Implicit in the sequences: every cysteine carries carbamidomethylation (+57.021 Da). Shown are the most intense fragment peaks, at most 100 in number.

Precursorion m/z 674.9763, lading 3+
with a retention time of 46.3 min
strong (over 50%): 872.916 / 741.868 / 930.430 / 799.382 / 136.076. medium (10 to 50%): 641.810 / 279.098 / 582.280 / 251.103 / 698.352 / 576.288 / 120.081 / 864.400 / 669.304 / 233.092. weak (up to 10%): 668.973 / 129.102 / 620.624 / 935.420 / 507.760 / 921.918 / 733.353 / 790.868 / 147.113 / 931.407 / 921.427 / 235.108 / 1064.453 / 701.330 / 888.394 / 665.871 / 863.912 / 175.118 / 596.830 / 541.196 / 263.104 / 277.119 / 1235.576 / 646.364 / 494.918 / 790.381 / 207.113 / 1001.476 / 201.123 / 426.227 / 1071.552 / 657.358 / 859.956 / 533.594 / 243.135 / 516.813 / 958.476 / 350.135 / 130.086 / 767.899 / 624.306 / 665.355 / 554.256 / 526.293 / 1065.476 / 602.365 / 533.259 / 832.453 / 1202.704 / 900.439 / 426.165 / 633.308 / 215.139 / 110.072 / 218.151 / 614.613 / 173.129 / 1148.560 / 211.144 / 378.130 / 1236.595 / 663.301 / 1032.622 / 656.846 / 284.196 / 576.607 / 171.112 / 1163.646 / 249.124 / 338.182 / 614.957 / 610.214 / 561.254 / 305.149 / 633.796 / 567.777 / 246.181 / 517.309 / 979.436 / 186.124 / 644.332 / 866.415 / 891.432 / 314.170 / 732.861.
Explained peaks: 110.072 immonium H | 120.081 immonium F | 136.076 immonium Y | 173.129 int(SI-CO) | 175.118 y1 | 201.123 int(SI) | 207.113 int(YA-CO) | 235.108 int(YA) | 249.124 int(TF) | 251.103 a2 | 263.104 int(DF) | 279.098 b2 | 350.135 int(FDS) | 378.130 int(DFD) | 426.165 b3 | 426.227 y7++ | 507.760 y8++ | 533.259 y13+++ | 533.594 y13+++ iso1 | 541.196 b4 | 567.777 y9-NH3++ | 576.288 y9++ | 582.280 y14+++ | 610.214 b5-H2O | 620.624 y15+++ | 624.306 y5 | 641.810 y10++ | 668.973 precursor-H2O+++ | 669.304 precursor-NH3+++ | 698.352 y11++ | 732.861 y12-H2O++ | 733.353 y12-NH3++ | 741.868 y12++ | 790.381 y13-H2O++ | 790.868 y13-NH3++ | 799.382 y13++ | 863.912 y14-H2O++ | 864.400 y14-NH3++ | 872.916 y14++ | 921.427 y15-H2O++ | 921.918 y15-NH3++ | 930.430 y15++
Putative IDs:
1. YDFDSIMHYARNTFSR (99%)
Mods: none
Formula: C90H127N25O27S
Calculated monoisotopic mass: 2021.9054 Da
Precursor error: +0.8 ppm
Intensity explained: 80%
Bond coverage: 11 of 15

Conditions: Recorded for this sample: run type: standard. Fragmentation type: HCD. The peptides are synthetic standards.